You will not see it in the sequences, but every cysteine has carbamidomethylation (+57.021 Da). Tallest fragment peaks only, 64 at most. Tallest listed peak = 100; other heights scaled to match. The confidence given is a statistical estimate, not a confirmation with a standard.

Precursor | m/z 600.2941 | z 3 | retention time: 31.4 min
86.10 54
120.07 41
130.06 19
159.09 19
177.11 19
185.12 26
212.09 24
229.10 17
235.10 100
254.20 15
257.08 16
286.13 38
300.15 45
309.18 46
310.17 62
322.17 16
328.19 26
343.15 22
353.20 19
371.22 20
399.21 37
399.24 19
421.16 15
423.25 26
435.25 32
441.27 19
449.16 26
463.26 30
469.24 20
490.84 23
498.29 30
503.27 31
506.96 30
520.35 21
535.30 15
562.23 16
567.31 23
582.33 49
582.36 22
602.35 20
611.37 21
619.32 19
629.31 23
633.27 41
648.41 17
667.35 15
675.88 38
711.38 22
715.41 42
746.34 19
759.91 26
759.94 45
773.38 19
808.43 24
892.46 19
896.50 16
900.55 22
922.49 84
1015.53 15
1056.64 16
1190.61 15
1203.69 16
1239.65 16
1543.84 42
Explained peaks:
m/z 86.10: imm(L/I)
m/z 449.16: b4
m/z 520.35: y4
m/z 619.32: y10++
m/z 648.41: y5
m/z 667.35: y11-NH3++
m/z 759.91: y13-H2O++
m/z 808.43: y6
m/z 922.49: y7
Peptide call: DFGEIAMLNCQLLFK
Reliability: strong
Molecular formula: C81H127N19O23S2 | Matched intensity: 16% | Species: Helicobacter pylori | Order not shown by the fragments: D1-E4, A6-L8, L12-K15

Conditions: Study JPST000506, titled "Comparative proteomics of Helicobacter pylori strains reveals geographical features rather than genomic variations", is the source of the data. Sample conditions: organism: Helicobacter pylori. The proteins were cleaved with trypsin.